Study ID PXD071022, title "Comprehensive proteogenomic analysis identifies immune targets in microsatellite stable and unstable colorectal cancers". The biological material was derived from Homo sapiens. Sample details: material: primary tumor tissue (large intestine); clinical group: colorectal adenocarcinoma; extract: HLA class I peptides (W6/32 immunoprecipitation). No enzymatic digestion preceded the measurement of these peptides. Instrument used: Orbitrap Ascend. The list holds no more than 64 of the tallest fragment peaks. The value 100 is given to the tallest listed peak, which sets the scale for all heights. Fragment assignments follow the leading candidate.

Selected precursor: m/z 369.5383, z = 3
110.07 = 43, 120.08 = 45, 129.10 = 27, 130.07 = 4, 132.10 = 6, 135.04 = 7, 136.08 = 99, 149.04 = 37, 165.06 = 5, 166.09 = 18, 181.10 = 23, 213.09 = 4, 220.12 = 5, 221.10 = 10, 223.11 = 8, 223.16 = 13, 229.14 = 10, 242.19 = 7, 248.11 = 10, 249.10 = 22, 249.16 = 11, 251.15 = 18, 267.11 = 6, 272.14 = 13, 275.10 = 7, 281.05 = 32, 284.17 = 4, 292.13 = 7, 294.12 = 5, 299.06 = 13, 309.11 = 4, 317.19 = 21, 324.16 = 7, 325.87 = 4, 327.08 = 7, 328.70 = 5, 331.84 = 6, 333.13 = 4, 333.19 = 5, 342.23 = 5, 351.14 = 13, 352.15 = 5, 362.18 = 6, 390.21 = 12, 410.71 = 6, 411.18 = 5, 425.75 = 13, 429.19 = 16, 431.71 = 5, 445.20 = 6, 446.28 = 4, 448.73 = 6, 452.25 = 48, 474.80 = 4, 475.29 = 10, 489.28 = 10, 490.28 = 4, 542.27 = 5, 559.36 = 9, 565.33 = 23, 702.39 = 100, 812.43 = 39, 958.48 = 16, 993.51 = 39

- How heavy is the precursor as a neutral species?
  1105.593 Da, the result of (m/z minus 1.00728) times 3.

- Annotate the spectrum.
  - 110.07: H immonium
- 120.08: F immonium
- 136.08: Y immonium
- 166.09: y1
- 223.11: y2
- 223.16: int. HI-CO
- 242.19: int. IK
- 249.16: a2
- 251.15: int. HI
- 292.13: int. YQ
- 324.16: y3
- 331.84: y8^3+
- 429.19: int. YQH
- 452.25: y4
- 542.27: b4
- 565.33: y5
- 702.39: y6
- 993.51: y8

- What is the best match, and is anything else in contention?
  LYQHIKTGF (99%)